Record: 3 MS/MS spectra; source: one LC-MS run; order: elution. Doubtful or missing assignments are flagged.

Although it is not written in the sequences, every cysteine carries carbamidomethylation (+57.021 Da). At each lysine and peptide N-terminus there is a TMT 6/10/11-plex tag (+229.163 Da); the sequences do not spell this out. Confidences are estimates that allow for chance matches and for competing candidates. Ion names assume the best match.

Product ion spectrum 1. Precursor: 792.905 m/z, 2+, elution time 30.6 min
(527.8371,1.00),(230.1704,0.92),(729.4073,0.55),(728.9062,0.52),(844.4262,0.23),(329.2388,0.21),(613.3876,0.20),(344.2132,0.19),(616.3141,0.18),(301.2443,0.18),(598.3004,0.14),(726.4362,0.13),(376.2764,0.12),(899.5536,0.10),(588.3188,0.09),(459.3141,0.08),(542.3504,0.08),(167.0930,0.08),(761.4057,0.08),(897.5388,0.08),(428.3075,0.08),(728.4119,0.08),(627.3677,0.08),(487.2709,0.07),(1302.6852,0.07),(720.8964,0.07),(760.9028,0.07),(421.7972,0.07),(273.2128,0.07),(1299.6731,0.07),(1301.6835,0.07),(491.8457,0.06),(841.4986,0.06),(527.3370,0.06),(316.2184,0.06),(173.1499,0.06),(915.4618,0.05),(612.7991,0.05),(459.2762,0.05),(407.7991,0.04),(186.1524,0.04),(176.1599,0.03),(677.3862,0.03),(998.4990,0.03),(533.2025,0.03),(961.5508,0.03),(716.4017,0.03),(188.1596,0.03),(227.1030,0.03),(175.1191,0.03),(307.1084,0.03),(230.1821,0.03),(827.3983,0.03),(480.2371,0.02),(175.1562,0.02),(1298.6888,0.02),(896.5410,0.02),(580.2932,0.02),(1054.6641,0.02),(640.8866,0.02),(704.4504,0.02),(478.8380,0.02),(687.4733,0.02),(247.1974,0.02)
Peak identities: -
Ranked matches: no confident match

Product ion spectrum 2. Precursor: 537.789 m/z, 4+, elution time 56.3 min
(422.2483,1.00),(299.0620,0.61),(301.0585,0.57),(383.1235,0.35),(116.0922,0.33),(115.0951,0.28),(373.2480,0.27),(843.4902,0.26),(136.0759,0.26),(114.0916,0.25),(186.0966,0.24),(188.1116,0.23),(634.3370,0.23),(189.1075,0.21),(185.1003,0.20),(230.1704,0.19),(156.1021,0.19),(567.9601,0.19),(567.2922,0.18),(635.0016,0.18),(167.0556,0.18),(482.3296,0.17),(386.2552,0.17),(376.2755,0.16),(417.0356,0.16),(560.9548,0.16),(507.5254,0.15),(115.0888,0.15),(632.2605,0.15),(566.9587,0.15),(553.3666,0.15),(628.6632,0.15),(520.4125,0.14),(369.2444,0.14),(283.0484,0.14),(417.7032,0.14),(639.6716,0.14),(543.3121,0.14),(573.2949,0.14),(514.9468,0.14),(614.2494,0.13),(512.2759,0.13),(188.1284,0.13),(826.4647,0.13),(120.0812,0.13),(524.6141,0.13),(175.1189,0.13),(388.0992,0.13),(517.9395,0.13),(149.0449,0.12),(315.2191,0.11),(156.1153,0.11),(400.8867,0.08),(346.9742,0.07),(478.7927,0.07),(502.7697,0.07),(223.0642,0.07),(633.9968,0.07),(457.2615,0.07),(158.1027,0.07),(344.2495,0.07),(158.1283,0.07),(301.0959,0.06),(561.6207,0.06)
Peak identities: -
Ranked matches: no reliable match

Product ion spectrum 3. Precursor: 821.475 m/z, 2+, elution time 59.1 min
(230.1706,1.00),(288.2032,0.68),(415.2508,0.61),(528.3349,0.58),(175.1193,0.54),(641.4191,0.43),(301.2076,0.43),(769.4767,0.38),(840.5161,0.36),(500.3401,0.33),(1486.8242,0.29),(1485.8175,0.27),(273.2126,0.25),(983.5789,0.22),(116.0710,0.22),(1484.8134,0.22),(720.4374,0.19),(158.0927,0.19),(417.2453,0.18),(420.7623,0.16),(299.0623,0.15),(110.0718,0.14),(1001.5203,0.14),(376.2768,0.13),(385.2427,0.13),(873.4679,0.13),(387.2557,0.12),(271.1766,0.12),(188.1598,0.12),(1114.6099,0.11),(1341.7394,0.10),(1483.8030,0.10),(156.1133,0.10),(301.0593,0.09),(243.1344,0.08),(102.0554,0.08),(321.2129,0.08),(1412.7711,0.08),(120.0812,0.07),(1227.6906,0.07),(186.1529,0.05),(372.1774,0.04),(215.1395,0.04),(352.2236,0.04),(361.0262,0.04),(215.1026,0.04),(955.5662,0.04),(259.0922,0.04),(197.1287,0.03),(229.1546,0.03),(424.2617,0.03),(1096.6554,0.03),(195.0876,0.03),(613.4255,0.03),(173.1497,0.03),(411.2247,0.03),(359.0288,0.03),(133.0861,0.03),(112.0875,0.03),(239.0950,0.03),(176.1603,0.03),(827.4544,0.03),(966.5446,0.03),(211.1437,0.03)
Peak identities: -
Ranked matches: unknown

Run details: Sample: Mus musculus. Recorded for this sample: strain: C57BL/6 background; material: tibialis anterior muscle; health: mixed: healthy and Duchenne muscular dystrophy models; time: 16 weeks of age; multiplexed genotypes: wild type, mdx, mdx52 (3 mice each); fraction: IEF fraction 70. Digestion of the proteins employed trypsin. For these measurements the instrument was Q Exactive and fragmentation was done by HCD.